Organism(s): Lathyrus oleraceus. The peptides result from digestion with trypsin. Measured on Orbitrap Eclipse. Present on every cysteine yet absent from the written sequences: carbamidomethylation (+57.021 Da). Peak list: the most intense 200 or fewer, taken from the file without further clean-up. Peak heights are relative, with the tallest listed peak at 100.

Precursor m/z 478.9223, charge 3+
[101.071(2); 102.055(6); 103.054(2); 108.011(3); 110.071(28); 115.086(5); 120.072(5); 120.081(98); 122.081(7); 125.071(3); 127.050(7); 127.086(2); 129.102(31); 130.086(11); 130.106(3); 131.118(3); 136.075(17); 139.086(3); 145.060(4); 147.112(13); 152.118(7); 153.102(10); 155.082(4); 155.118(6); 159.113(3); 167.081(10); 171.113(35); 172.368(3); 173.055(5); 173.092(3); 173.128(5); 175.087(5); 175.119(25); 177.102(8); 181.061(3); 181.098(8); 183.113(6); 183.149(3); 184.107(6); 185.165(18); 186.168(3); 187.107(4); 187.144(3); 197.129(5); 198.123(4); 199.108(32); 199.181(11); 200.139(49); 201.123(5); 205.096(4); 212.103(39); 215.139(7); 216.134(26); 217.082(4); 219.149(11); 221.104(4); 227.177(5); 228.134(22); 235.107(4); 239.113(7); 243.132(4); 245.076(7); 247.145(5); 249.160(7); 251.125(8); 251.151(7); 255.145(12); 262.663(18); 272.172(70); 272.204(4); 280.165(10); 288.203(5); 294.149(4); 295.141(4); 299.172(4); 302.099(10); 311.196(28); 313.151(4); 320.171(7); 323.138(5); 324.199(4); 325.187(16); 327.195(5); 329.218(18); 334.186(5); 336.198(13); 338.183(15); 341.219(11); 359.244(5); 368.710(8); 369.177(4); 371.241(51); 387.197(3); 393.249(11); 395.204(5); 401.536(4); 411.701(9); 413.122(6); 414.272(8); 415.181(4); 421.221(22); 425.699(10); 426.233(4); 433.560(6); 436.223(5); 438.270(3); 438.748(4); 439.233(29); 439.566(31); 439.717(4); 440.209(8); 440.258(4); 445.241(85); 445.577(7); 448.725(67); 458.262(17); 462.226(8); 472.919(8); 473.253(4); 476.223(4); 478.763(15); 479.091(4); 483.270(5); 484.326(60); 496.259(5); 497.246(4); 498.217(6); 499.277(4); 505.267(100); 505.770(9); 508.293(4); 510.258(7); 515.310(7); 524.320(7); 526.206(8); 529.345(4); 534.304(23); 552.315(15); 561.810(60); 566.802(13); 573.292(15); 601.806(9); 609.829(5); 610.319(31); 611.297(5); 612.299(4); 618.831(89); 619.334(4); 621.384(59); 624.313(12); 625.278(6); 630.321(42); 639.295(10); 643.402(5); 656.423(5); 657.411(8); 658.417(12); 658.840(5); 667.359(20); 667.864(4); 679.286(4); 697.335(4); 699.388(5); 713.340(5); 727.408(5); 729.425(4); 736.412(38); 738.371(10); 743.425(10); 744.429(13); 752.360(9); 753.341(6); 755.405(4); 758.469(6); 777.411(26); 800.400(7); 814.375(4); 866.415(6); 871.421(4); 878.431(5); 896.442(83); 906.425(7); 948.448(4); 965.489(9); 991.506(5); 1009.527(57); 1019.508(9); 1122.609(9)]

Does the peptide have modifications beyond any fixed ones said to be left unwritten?
Nope.

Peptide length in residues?
12 residues in total.

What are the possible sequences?
1. TPNLLCDHLVPR - very strong, 99%

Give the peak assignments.
y8++ at 505.27, y10++ at 618.83, y11+++ at 445.24, y7+ at 896.44, y2+ at 272.17, y7++ at 448.73, y4+ at 484.33, y9++ at 561.81, y5+ at 621.38, y8+ at 1009.53, y3+ at 371.24, internal-NL-CO at 200.14, internal-PN at 212.10, y6+ at 736.41, a2+ at 171.11, b2+ at 199.11, y10-NH3++ at 610.32, y5++ at 311.20, Imm-H at 110.07, y1+ at 175.12, internal-NL at 228.13, y11++ at 667.36, internal-PNL at 325.19, b10-H2O++ at 573.29, y2-NH3+ at 255.15, internal-NLL at 341.22, internal-LL-CO at 199.18, y9+ at 1122.61, y8++ isotope at 505.77, y7-NH3++ at 440.21, y6++ at 368.71, precursor-H2O+++ at 472.92, internal-LCDH at 526.21, b2-H2O+ at 181.10, y11+++ isotope at 445.58, internal-HL at 251.15, internal-PN-CO at 184.11, internal-CDH at 413.12, y8-H2O++ at 496.26, y11-NH3++ at 658.84, internal-VP at 197.13, y10-H2O++ at 609.83, internal-LL at 227.18, y7-H2O+ at 878.43, b3-H2O+ at 295.14, b8++ at 476.22, precursor-H2O+++ isotope at 473.25, b3+ at 313.15, y11++ isotope at 667.86, y7-H2O++ at 439.72, y10++ isotope at 619.33, b7+ at 814.38, b4+ at 426.23, internal-PNLL at 438.27